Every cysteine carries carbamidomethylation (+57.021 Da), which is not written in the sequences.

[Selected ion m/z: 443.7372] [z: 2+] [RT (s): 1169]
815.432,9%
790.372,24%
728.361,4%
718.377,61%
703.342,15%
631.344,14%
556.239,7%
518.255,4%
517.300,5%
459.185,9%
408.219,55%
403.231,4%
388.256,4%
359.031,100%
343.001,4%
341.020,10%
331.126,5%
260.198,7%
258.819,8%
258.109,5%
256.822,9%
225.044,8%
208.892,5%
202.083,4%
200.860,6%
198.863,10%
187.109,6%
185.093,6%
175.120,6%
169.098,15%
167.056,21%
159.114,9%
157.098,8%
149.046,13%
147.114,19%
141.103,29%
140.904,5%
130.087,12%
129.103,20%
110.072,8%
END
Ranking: {"APSNEQIK": "99%"}
PTMs: none | Formula: C37H63N11O14 | Theoretical neutral mass: 885.4556 Da | Precursor mass error: +4.8 ppm | Protein's organism: Candida albicans | Residues the ladder does not order: none
Fragment matches: 147.114 (y1 +K); 260.198 (y2 +I); 388.256 (y3 +Q); 517.300 (y4 +E); 631.344 (y5 +N); 718.377 (y6 +S); 815.432 (y7 +P); 408.219 (y7^2); 169.098 (b2 +AP); 129.103 (y1-18); 130.087 (y1-17); 141.103 (a2); 157.098 (internal PS-28); 185.093 (internal PS); 202.083 (internal SN); 258.109 (internal EQ); 331.126 (internal SNE); 459.185 (internal SNEQ); 556.239 (internal PSNEQ)

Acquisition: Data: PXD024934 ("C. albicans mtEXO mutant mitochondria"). The sample derives from Candida albicans. Recorded for this sample: material: isolated mitochondria; extract: FASP trypsin digest. For digestion, trypsin was used. Precursors were fragmented using HCD; instrument: LTQ Orbitrap Elite.